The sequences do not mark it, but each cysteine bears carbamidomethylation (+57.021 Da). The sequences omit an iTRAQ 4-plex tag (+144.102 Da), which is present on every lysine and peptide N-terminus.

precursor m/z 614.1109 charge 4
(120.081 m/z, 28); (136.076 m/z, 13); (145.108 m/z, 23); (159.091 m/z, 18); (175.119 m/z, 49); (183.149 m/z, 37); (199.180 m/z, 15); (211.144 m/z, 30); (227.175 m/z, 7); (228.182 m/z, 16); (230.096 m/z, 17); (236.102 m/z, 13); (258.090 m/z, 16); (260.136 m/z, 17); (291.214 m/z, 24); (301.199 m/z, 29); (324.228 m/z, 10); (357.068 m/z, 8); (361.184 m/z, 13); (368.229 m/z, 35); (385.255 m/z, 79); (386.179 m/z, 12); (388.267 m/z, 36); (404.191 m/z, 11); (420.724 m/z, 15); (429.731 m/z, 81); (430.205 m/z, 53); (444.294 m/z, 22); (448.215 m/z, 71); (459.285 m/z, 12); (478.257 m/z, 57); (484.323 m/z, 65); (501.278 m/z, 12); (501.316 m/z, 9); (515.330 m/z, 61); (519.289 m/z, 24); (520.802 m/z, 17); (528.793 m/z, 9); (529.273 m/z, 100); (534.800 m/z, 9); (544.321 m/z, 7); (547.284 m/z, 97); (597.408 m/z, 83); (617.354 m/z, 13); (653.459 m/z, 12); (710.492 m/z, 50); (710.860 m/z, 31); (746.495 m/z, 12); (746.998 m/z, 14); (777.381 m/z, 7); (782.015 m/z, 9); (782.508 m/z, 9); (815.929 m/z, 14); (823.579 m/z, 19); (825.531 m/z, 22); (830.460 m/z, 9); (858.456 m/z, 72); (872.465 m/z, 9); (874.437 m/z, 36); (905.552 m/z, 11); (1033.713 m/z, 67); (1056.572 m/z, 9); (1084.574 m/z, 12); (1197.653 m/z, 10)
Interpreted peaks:
* 175.12 = y1 +R
* 385.26 = y3 +PL
* 484.32 = y4 +V
* 597.41 = y5 +I
* 710.49 = y6 +L
* 823.58 = y7 +L
* 1033.71 = y9 +PL
* 653.46 = y10 2+ +K
* 746.50 = y11 2+ +W
* 782.02 = y12 2+ +A
* 825.53 = y13 2+ +S
* 905.55 = y14 2+ +C
* 260.14 = b1 +D
* 361.18 = b2 +T
* 448.22 = b3 +S
* 547.28 = b4 +V
* 710.86 = b10 2+
* 815.93 = b12 2+ +PL
* 872.47 = b13 2+ +L
* 368.23 = y3-NH3
* 430.21 = b3-H2O
* 529.27 = b4-H2O
* 519.29 = a4
* 183.15 = internal PL-CO
* 199.18 = internal LL-CO
* 211.14 = internal PL
* 227.18 = internal LL
* 230.10 = internal PC-CO
* 258.09 = internal PC
* 324.23 = internal PLL
* 459.29 = internal WK
* 617.35 = internal SAWK
* 874.44 = internal PCSAWK
* 159.09 = immonium W
* 145.11 = whole tag
* 747.00 = y11 2+ 13C
Potential peptides:
  DTSVPCSAWKPLLLIVPLR: 99%
Chemical formula: C108[13C]6H189N27[15N]2O28S | Mass error: +1.0 ppm | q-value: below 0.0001 | Neutral mass: 2452.414 Da | Order not shown by the fragments: P11-L12, P17-L18

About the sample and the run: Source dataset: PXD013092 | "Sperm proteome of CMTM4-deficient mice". The specimen is from Mus musculus. Recorded for this sample: material: sperm; itraq mix: Cmtm4 knockout and wild type. The sample was digested using trypsin. Data acquired on Q Exactive.